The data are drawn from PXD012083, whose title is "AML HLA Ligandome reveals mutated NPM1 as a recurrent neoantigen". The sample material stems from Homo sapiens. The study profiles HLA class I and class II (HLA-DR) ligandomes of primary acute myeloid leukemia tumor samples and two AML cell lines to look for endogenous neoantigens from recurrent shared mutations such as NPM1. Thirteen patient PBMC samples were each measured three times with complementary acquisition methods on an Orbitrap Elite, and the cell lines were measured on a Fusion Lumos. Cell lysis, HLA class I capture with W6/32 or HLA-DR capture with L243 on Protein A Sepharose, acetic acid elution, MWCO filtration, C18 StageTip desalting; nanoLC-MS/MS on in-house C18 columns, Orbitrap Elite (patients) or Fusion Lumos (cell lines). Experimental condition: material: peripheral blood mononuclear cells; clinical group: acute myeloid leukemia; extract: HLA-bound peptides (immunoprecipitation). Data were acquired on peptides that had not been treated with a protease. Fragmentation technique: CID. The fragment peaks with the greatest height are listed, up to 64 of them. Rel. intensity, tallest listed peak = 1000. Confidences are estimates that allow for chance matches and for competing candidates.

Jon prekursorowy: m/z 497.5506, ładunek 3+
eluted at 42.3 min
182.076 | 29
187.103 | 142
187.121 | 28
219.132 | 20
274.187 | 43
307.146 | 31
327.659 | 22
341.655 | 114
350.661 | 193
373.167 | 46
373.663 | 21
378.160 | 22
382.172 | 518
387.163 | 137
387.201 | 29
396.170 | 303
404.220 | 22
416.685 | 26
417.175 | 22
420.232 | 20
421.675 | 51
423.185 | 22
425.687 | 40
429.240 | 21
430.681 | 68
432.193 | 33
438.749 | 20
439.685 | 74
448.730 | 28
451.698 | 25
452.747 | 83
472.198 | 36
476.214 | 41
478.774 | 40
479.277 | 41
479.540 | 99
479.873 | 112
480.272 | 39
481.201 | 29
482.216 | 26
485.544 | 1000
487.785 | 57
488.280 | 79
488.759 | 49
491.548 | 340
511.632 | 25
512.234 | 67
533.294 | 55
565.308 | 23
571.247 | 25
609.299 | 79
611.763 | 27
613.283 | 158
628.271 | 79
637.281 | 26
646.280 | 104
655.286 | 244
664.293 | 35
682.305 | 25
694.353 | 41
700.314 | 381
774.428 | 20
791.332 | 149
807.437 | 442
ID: SPRDDGYSTKDSY (99%)
Modified residues: none
Molecular formula: C62H91N17O26
Theoretical neutral mass: 1489.6321 Da
Precursor mass error: -1.4 ppm
Explained intensity: 42%
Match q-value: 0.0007
Peak assignments: y4 at 512.23 | y5 at 613.28 | y5(2+) at 307.15 | y6 at 700.31 | y6(2+) at 350.66 | y7(2+) at 432.19 | b5 at 571.25 | b6 at 628.27 | b7 at 791.33 | b7(2+) at 396.17 | b8(2+) at 439.69 | b12(2+) at 655.29 | y6-H2O at 682.31 | y6-H2O(2+) at 341.66 | y7-H2O(2+) at 423.19 | y8-H2O(2+) at 451.70 | b7-H2O(2+) at 387.16 | b8-H2O(2+) at 430.68 | b9-H2O(2+) at 481.20 | b12-H2O(2+) at 646.28 | p-H2O(3+) at 491.55